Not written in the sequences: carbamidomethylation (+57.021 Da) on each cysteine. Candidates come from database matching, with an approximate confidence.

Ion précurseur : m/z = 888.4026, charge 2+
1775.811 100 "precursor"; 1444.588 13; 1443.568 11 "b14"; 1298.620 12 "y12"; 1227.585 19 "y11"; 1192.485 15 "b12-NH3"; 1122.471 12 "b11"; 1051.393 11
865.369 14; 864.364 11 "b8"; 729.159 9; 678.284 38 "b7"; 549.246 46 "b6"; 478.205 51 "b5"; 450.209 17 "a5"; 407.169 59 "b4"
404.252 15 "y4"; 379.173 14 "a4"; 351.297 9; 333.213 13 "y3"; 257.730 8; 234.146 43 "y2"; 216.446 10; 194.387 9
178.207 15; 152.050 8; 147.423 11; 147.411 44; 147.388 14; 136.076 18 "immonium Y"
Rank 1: (pyro)-QGTHAAEWGNSSYAVSK
Probability correct: 99%
Chemical formula: C77H110N22O27
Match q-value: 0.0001
From protein: carbonyl reductase (NADPH) (LOC113497936, A0A7E5VYY2)
Position in protein: 178-194
Organism: Trichoplusia ni
Neutral mass: 1774.791 Da

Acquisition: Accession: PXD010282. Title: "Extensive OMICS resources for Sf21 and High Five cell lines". Organisms in this study: Spodoptera frugiperda and Trichoplusia ni. Conditions of this sample: strain: High Five; material: cells; extract: tryptic peptides, high pH reversed-phase prefractionated; method: MaxQuant Andromeda peak list, HCD FTMS. The protease used was trypsin. Fragments with a clear isotope pattern were recalculated as singly charged ions.